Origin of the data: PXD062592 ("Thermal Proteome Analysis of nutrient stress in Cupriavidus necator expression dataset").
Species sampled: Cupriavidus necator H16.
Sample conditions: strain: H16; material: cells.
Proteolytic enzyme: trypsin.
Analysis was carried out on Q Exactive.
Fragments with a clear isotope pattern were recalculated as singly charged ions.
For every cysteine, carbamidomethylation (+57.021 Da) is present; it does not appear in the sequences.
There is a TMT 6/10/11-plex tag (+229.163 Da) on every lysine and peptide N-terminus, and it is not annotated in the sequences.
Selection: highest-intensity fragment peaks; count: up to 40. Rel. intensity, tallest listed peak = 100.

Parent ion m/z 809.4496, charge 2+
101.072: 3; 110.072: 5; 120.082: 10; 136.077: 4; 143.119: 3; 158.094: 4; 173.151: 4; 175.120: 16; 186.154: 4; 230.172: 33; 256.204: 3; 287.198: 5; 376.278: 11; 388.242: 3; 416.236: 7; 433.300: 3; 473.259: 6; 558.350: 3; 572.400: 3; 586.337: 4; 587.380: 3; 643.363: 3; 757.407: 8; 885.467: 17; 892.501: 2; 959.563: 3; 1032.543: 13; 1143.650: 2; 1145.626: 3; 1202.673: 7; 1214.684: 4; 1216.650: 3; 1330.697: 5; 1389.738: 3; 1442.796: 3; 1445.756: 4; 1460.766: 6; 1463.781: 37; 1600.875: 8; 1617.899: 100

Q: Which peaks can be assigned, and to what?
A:
175.120,y1 +R
1202.673,y11
287.198,b1 +G
416.236,b2 +E
473.259,b3 +G
586.337,b4 +L
643.363,b5 +G
757.407,b6 +N
885.467,b7 +Q
1032.543,b8 +F
1145.626,b9 +L
1216.650,b10 +A
1330.697,b11 +N
158.094,y1-NH3
388.242,a2
558.350,a4
1617.899,precursor
101.072,imm Q
120.082,imm F
230.172,cleaved tag

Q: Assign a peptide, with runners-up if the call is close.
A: {"GEGLGNQFLANIR": "99%"}